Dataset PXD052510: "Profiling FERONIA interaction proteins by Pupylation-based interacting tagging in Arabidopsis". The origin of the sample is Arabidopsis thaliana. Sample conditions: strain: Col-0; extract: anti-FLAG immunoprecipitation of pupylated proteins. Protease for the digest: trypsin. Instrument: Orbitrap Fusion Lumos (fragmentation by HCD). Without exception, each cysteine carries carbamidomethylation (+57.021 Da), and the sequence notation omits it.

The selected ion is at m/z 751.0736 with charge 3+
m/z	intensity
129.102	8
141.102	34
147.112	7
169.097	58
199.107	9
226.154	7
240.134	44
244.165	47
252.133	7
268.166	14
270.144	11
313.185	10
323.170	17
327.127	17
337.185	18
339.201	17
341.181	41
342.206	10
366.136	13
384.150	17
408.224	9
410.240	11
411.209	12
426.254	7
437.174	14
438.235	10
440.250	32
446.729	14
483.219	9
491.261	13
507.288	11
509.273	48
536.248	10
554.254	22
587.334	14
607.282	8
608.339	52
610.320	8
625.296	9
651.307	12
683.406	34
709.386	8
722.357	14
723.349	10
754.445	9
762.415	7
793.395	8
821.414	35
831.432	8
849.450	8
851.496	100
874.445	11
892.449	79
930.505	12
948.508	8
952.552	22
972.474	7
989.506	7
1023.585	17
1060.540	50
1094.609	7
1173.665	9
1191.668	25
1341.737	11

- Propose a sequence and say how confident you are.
  GPGGDVAPVAAPAPAATPAPTAAVPK [0.99]

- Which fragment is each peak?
  147.112	y1
244.165	y2
683.406	y7
342.206	y7 2+
754.445	y8
851.496	y9
426.254	y9 2+
952.552	y10
1023.585	y11
1094.609	y12
1191.668	y13
384.150	b5
483.219	b6
554.254	b7
651.307	b8
821.414	b10
892.449	b11
989.506	b12
1060.540	b13
129.102	y1-H2O
226.154	y2-H2O
1173.665	y13-H2O
587.334	y13-H2O 2+
1341.737	y15-H2O
366.136	b5-H2O
536.248	b7-H2O
874.445	b11-H2O
141.102	int. AP-CO
169.097	int. AP
199.107	int. TP
240.134	int. AAP
252.133	int. ATP-H2O
268.166	int. VAP
270.144	int. ATP
327.127	int. PGGD
337.185	int. APAP
339.201	int. APVA
341.181	int. PAAT
408.224	int. PAPAA
438.235	int. PAATP
440.250	int. PTAAV
507.288	int. PVAAPA
509.273	int. PAPAAT

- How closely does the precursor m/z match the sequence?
  Theoretical m/z 751.0742; mass error -0.8 ppm.

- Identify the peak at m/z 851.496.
  At m/z 851.496 the ion is y9, which denotes the last 9 residues (PAPTAAVPK), charge 1+.